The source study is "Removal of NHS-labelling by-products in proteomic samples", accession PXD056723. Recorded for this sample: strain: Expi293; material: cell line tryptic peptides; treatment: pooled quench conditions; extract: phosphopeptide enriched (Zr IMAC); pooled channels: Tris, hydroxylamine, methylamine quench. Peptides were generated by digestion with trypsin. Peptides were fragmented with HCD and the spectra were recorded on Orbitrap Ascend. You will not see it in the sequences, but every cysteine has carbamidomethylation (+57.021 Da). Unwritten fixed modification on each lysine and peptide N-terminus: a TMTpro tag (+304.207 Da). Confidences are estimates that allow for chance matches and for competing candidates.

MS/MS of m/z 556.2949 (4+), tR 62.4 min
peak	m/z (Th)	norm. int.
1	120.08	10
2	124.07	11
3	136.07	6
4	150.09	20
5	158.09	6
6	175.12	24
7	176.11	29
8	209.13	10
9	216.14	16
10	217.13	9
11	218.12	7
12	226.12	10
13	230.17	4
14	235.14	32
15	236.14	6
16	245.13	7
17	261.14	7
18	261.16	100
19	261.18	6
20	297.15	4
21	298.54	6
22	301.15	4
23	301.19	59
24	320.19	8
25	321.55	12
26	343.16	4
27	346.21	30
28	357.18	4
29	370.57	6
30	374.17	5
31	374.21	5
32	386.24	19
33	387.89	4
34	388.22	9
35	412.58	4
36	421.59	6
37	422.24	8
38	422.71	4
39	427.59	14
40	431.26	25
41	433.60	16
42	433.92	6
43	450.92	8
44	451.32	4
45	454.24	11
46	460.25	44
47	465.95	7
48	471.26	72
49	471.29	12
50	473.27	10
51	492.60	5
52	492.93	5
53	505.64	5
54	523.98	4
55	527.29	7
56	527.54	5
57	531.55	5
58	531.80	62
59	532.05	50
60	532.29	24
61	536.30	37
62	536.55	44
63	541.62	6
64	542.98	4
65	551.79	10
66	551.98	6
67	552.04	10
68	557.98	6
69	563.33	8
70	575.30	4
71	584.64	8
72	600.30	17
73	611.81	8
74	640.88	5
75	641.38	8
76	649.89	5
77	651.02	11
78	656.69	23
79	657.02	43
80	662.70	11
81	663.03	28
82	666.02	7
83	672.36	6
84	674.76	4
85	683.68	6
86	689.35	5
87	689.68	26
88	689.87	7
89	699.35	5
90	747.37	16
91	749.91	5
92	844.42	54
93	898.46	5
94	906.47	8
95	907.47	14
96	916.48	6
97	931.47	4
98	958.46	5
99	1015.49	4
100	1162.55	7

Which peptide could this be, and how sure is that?
KRS[Phospho]FGNPFEPQAR (near certain)

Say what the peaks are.
120.08: immonium F
158.09: y1-NH3+
175.12: y1+
236.14: y4++
297.15: internal-PQA
298.54: b2+++
357.18: y3-NH3+
374.17: internal-PFE
374.21: y3+
422.24: b5+++
422.71: y7++
454.24: y4-NH3+
460.25: b6+++
471.26: y4+
492.60: b7+++
492.93: b7+++ M+1
531.80: prec-H3PO4++++
532.05: prec-H3PO4++++ M+1
541.62: b8+++
551.79: prec-H2O++++
552.04: prec-NH3++++
584.64: b9+++
600.30: y5+
640.88: b6-H3PO4++
689.87: b6++
747.37: y6+
844.42: y7+
958.46: y8+
1015.49: y9+
1162.55: y10+

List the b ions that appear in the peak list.
b2, b5, b6, b7, b8 and b9.

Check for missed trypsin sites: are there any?
Cleavage was missed after K1 and R2, for a total of 2.

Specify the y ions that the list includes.
y1, y3, y4, y5, y6, y7, y8, y9 and y10.